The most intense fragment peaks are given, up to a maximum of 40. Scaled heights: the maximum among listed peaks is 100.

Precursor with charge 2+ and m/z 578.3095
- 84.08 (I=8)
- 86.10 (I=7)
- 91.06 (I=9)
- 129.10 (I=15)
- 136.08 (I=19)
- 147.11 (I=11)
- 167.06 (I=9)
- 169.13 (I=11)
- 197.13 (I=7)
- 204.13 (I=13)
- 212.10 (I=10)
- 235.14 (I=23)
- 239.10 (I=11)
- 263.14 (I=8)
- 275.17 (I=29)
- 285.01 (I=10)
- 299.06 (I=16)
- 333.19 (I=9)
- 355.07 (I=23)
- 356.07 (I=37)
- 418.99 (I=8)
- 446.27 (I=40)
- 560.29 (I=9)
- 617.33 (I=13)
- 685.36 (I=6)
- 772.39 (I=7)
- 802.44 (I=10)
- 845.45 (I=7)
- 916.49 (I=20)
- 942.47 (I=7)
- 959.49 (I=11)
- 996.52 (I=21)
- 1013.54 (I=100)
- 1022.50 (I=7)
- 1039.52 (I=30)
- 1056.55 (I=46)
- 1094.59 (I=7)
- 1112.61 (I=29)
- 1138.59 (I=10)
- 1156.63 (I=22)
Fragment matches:
147.11,y1
204.13,y2
275.17,y3
617.33,y6
845.45,y8
959.49,y9
1056.55,y10
197.13,b2
129.10,y1-H2O
942.47,y9-NH3
1039.52,y10-NH3
169.13,a2
84.08,Imm-K-NH3
86.10,Imm-L/I
Rank 1: VPNGK[+43.0058]NLDAGK
Certainty: very likely
Mods: carbamylation on K5; Elemental formula: C48H82N16O17; Theoretical neutral mass: 1154.6044 Da; Precursor mass error: +0.1 ppm; Share of listed intensity explained: 31%; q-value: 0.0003; Precursor neutral mass: 1154.604 Da; Residues whose order the peaks leave open: G4-K5, N6-D8

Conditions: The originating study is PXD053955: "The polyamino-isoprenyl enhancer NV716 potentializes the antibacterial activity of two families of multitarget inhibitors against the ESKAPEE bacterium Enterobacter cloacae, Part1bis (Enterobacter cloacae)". Material from Enterobacter cloacae was analysed. Cells treated overnight with probe plus NV716 were bead-lysed, clicked to desthiobiotin-PEG3-azide and enriched on streptavidin. Proteins ran briefly into a NuPAGE gel and were trypsin digested. LC-MS/MS ran on a Q Exactive Plus with HCD, label-free quantification. Sample conditions: strain: ATCC 23355; material: cell lysate; extract: streptavidin enrichment of click-labelled proteins. Protease: trypsin. The mass spectrometer was Q Exactive Plus. The peak lists were processed by MaxQuant, which moves fragments of known charge to their 1+ m/z.